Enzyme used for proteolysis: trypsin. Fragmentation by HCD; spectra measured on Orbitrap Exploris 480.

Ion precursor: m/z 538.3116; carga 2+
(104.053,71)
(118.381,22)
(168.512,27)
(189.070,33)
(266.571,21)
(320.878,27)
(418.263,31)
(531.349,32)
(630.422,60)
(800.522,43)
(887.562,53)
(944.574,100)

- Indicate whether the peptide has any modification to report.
  Nope.

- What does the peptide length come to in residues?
  Residues: 11.

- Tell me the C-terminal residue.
  That is lysine (K).

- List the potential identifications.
  #1 MGSGIVLLGTK | 99%

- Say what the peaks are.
  418.263 = y4, 531.349 = y5, 630.422 = y6, 800.522 = y8, 887.562 = y9, 944.574 = y10, 189.070 = b2, 104.053 = imm M

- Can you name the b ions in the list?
  b2.